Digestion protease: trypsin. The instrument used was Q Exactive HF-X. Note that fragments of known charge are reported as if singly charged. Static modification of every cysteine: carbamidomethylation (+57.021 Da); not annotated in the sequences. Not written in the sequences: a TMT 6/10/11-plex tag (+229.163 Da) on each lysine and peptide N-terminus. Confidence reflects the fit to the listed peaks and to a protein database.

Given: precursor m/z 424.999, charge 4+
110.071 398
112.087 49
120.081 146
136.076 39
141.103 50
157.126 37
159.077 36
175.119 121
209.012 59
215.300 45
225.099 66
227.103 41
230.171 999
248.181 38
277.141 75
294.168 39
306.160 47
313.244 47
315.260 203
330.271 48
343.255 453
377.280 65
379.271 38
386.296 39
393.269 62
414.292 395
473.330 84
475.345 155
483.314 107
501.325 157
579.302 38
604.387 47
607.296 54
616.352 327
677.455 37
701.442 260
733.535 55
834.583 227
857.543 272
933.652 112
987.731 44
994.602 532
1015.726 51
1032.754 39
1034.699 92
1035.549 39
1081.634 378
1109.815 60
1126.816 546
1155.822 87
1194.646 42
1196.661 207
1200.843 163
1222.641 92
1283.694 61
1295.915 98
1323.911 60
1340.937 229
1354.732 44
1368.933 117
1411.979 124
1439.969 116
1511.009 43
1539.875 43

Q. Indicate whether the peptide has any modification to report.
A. No, nothing to report.

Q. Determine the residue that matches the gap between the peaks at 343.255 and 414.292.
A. The gap comes to 71.037. The residue that fits is alanine (A), residue mass 71.037.

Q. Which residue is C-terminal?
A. Lysine, symbol K.

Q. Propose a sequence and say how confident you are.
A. IASDSHRPEVK
Certainty: 0.99

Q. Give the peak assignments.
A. 110.071 imm. H, 112.087 imm. R-NH3, 159.077 internal-AS, 225.099 internal-SH, 227.103 internal-PE, 230.171 whole tag, 294.168 internal-HR, 315.260 a1, 343.255 b1, 386.296 a2, 414.292 b2, 473.330 a3, 475.345 y2, 483.314 b3-H2O, 501.325 b3, 604.387 y3, 616.352 b4, 701.442 y4, 857.543 y5, 994.602 y6, 1081.634 y7, 1194.646 a9, 1196.661 y8, 1222.641 b9, 1283.694 y9, 1354.732 y10

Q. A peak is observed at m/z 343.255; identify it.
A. m/z 343.255 is b1: the first residue (I), charge 1+.

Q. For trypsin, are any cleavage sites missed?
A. No, none.

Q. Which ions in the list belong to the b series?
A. b1, b2, b3, b4 and b9.